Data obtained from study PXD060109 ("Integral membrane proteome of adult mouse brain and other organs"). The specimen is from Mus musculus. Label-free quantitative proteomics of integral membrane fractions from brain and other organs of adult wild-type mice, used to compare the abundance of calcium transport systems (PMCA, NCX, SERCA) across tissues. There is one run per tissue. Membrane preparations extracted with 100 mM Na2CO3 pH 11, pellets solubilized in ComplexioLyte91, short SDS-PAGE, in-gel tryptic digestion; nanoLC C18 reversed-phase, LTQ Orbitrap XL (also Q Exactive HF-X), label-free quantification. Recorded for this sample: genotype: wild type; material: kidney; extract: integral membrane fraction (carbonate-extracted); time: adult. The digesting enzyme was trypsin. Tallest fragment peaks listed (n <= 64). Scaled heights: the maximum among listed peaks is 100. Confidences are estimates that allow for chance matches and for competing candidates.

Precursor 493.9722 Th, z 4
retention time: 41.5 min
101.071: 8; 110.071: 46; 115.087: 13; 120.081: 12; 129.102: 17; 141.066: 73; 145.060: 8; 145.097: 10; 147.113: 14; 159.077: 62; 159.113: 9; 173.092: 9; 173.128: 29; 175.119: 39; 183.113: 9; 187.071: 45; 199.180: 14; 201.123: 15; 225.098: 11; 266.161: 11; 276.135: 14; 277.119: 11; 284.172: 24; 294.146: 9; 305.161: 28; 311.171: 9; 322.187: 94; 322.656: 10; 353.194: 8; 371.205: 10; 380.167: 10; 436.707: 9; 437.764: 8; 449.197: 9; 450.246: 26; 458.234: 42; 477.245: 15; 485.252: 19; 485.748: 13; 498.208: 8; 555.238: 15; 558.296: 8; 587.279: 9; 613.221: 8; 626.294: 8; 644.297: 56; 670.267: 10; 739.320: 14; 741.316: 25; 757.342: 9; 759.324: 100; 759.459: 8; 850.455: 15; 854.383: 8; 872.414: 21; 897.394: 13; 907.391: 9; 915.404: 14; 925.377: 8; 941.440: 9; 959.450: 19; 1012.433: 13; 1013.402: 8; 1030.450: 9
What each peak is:
147.113 y_1+
284.172 y_2+
371.205 y_3+
458.234 y_4+
587.279 y_5+
294.146 y_5++
644.297 y_6+
322.656 y_6++
759.324 y_7+
380.167 y_7++
872.414 y_8+
436.707 y_8++
959.450 y_9+
187.071 b_2+
129.102 y_1-H2O+
266.161 y_2-H2O+
353.194 y_3-H2O+
626.294 y_6-H2O+
741.316 y_7-H2O+
941.440 y_9-H2O+
925.377 b_9-H2O+
159.077 a_2+
145.097 int TA-CO
173.092 int TA
173.128 int VT-CO
183.113 int VT-H2O
201.123 int VT
225.098 int SH
110.071 Imm-H
Sequence: ADGTC(cam)HVTTASLDGESSHK (prob. 0.99)
Modifications: carbamidomethylation on C5 | Chemical formula: C78H125N25O33S | Theoretical neutral mass: 1971.8592 Da | Backbone bonds with an ion: 10 of 18 | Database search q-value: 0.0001 | Observed mass: 1971.860 Da | Residues the ladder does not order: A1-D2, G3-A10